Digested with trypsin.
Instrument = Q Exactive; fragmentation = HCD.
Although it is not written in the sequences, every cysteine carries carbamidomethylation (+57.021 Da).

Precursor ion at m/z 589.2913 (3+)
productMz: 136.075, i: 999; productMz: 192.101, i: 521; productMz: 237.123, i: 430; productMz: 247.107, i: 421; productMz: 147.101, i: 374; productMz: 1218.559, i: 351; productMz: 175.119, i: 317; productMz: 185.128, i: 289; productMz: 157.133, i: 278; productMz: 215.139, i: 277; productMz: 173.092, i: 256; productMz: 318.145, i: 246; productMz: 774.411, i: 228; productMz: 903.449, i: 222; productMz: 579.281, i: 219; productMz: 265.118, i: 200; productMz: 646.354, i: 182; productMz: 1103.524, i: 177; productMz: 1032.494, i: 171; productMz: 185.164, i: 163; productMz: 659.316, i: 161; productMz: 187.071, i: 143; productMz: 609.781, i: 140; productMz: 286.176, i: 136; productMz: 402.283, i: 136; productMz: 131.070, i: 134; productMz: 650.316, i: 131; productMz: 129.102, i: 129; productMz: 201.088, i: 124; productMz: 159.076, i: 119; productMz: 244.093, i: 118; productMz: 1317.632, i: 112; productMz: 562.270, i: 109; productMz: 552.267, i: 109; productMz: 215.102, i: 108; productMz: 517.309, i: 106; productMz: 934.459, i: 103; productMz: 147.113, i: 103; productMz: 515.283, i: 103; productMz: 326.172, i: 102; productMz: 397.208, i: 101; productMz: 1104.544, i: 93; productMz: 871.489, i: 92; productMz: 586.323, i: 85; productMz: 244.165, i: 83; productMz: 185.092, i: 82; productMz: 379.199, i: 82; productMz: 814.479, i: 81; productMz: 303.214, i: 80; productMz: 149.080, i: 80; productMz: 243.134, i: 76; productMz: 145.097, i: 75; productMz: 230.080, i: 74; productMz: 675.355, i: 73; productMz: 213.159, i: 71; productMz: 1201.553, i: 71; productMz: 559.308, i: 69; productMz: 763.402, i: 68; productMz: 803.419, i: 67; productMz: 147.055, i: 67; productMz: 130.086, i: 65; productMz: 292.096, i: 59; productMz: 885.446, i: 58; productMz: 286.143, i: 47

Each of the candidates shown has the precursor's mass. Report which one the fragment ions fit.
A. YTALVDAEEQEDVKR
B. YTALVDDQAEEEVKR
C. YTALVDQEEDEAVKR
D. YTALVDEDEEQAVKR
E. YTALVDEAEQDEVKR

Answer: A
b and y ions matched: 15 for A, 10 for B, 10 for C, 10 for D and 13 for E.

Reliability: 0.99
Marked peaks:
| m/z | ion |
|---|---|
| 136.075 | immonium Y |
| 145.097 | internal TA-CO |
| 157.133 | internal AL-CO |
| 159.076 | internal DA-CO |
| 173.092 | internal TA |
| 175.119 | y1 |
| 185.128 | internal AL |
| 185.164 | internal LV-CO |
| 187.071 | internal DA |
| 201.088 | internal AE |
| 213.159 | internal LV |
| 215.102 | internal VD |
| 237.123 | a2 |
| 247.107 | b2-H2O |
| 265.118 | b2 |
| 286.176 | internal TAL |
| 303.214 | y2 |
| 318.145 | b3-H2O |
| 379.199 | y6-NH3 2+ |
| 402.283 | y3 |
| 517.309 | y4 |
| 552.267 | y9 2+ |
| 609.781 | y10 2+ |
| 646.354 | y5 |
| 650.316 | y11-H2O 2+ |
| 659.316 | y11 2+ |
| 774.411 | y6 |
| 885.446 | y7-H2O |
| 903.449 | y7 |
| 1032.494 | y8 |
| 1103.524 | y9 |
| 1218.559 | y10 |
| 1317.632 | y11 |